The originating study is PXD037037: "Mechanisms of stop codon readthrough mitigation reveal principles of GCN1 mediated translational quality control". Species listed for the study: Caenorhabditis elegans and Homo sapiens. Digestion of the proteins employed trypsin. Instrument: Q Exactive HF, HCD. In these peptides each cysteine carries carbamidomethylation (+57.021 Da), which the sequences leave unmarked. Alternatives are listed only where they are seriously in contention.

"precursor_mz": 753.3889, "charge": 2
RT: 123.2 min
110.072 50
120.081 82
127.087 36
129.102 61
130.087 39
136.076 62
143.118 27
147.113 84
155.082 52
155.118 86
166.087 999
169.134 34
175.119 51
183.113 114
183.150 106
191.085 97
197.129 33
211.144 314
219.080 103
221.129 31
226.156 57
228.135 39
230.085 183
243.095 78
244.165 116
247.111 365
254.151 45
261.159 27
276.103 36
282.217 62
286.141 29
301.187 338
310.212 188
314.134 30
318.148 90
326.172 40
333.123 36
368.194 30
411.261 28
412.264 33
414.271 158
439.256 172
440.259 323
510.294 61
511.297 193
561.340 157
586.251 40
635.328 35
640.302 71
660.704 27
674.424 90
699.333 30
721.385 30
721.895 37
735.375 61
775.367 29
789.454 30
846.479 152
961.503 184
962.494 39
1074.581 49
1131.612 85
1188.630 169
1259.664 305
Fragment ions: {"147.113": "y1", "244.165": "y2", "301.187": "y3", "414.271": "y4", "561.340": "y5", "674.424": "y6", "789.454": "y7", "846.479": "y8", "961.503": "y9", "1074.581": "y10", "1131.612": "y11", "1188.630": "y12", "1259.664": "y13", "247.111": "b2", "318.148": "b3", "129.102": "y1-H2O", "130.087": "y1-NH3", "226.156": "y2-H2O", "183.113": "b2-CH4SO", "254.151": "b3-CH4SO", "368.194": "b5-CH4SO", "721.385": "prec-CH4SO(2+)", "228.135": "int. GGL", "276.103": "int. M[Oxidation]AG", "286.141": "int. GLD", "333.123": "int. M[Oxidation]AGG", "120.081": "F immonium"}
Peptide call: VM[Oxidation]AGGLDGDIFIGPK, probability 0.99
Modifications: oxidation on M2 | Formula: C67H108N16O21S | Calculated mass: 1504.7596 Da | Precursor error: +2.4 ppm | Explained intensity: 43% | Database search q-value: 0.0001 | Organism: Caenorhabditis elegans | Neutral mass: 1504.763 Da | Residues the ladder does not order: V1-M2